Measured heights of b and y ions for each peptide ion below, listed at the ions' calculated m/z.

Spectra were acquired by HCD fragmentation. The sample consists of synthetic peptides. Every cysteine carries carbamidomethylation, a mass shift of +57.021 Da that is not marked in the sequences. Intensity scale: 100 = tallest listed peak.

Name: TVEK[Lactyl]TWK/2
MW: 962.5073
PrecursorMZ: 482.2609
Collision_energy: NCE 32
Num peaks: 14
147.113 15 y1
201.123 44 b2
316.169 2 b5^2
317.682 1 y4^2
330.166 6 b3
333.192 16 y2
382.203 2 y5^2
431.737 5 y6^2
434.240 16 y3
530.282 3 b4
631.330 1 b5
634.356 17 y4
763.398 100 y5
862.467 10 y6

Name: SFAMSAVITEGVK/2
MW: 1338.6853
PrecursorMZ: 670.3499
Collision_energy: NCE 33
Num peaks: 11
147.113 100 y1
235.108 8 b2
246.181 8 y2
303.203 23 y3
306.145 8 b3
524.217 10 b5
533.293 6 y5
626.834 10 y12^2
646.377 10 y6
694.323 27 b7
807.407 55 b8

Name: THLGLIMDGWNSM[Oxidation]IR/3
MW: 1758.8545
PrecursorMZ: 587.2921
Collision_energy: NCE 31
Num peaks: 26
175.119 12 y1
239.114 15 b2
261.639 5 y4^2
288.203 6 y2
318.197 1 b6^2
318.660 1 y5^2
352.198 8 b3
383.718 1 b7^2
409.219 7 b4
411.700 1 y6^2
435.238 3 y3
440.211 5 y7^2
522.270 100 y4
563.244 1 y9^2
635.388 29 b6
636.313 25 y5
663.319 1 b12^2
766.428 3 b7
822.393 3 y6
879.414 6 y7
881.455 5 b8
938.476 6 b9
994.441 4 y8
1124.556 1 b10
1125.482 1 y9
1238.599 1 b11

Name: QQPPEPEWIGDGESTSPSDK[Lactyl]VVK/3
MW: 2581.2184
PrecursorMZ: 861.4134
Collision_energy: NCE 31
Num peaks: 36
147.113 30 y1
173.128 9 y3^2
246.181 11 y2
257.124 25 b2
345.250 10 y3
354.177 12 b3
374.216 1 y6^2
422.742 15 y7^2
451.230 1 b4
466.258 4 y8^2
516.782 1 y9^2
545.366 12 y4
580.273 22 b5
653.330 6 y12^2
660.393 5 y5
677.325 3 b6
747.425 6 y6
795.896 3 y15^2
806.368 35 b7
844.477 100 y7
931.509 46 y8
992.447 36 b8
1032.557 13 y9
1105.531 19 b9
1119.589 31 y10
1162.553 3 b10
1163.558 4 y21^2
1218.564 2 b22^2
1248.632 6 y11
1277.580 5 b11
1305.653 8 y12
1334.601 1 b12
1420.680 2 y13
1463.644 1 b13
1477.702 16 y14
1590.786 2 y15

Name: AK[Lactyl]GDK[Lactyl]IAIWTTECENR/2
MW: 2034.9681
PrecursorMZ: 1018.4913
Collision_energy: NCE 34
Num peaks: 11
175.119 55 y1
272.160 100 b2
289.162 33 y2
329.182 23 b3
418.204 13 y3
444.209 63 b4
644.325 56 b5
757.409 39 b6
828.446 27 b7
941.530 10 b8
1764.822 11 y14

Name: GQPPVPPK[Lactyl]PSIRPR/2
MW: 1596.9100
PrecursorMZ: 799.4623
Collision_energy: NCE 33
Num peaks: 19
175.119 20 y1
186.087 14 b2
272.172 5 y2
283.140 4 b3
380.193 4 b4
463.283 2 y7^2
479.261 4 b5
511.809 3 y8^2
560.335 50 y9^2
609.870 3 y10^2
658.396 5 y11^2
706.922 100 y12^2
725.442 6 y6
1022.611 6 y8
1119.663 43 y9
1218.732 3 y10
1315.784 14 y11
1326.753 3 b12
1412.837 5 y12